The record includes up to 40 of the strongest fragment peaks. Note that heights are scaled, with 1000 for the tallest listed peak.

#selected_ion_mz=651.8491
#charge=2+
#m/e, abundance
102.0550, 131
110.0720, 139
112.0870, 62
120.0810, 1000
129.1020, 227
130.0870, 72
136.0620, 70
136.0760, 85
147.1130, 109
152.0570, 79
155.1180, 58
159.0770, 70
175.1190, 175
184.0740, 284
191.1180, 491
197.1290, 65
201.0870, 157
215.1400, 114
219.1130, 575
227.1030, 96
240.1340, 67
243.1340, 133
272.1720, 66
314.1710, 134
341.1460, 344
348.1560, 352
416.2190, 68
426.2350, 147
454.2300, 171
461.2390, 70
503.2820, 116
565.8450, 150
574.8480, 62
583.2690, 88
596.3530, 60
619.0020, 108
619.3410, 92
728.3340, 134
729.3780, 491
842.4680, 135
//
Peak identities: 102.0550 [imm E]; 120.0810 [imm F]; 129.1020 [y1-H2O]; 130.0870 [y1-NH3]; 147.1130 [y1]; 191.1180 [a2]; 201.0870 [AE internal]; 215.1400 [EL-CO internal]; 219.1130 [b2]; 227.1030 [PE internal]; 243.1340 [EL internal]; 314.1710 [AEL internal]; 341.1460 [PEN internal]; 348.1560 [b3]; 454.2300 [LPEN internal]; 461.2390 [b4]; 503.2820 [y4]; 583.2690 [PENIE internal]; 729.3780 [y6]; 842.4680 [y7]
Shortlist: {"FAELLPENIEK": 0.99}
Modified residues: none; Molecular formula: C60H95N13O19; Precursor error: -2.4 ppm; Share of listed intensity explained: 71%; Bond coverage: 6 of 10; Protein: Citrate synthase, mitochondrial (cit-1, P34085); Residues: 42-52; Residues the ladder does not order: F1-A2, P6-E7, N8-E10

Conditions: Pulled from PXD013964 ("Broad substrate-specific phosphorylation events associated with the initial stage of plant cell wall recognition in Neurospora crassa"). organism=Neurospora crassa. Conditions of this sample: strain: FGSC 2489; genotype: wild type; medium: Vogel's salts, pre-grown on 2% sucrose; treatment: D-galacturonic acid + L-rhamnose; dose: 1 mM each; time: 2 minute; extract: IMAC phosphopeptide enrichment. The protein sample was treated with trypsin for digestion. The instrument in this experiment was Q Exactive.